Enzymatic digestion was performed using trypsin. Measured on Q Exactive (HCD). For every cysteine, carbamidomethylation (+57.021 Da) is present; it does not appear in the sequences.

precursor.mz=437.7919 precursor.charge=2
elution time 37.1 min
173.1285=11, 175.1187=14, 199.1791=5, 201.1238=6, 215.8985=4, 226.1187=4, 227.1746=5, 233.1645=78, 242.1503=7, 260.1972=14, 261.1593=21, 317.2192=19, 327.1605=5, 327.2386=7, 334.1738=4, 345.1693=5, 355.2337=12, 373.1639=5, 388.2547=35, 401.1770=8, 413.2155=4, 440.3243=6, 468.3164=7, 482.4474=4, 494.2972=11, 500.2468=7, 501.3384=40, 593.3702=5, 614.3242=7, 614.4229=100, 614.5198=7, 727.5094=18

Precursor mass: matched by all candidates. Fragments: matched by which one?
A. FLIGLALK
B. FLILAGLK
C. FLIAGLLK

B, namely FLILAGLK. b and y ions that find a matching peak: 5 for A, 7 for B and 5 for C.

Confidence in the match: 99%
Explained peaks: internal LI-28 (199.1791); internal LI (227.1746); a2 (233.1645); internal LAG (242.1503); y2 (260.1972); b2 (261.1593); y3 (317.2192); internal ILAG (355.2337); y4 (388.2547); y5 (501.3384); y6 (614.4229); y7 (727.5094)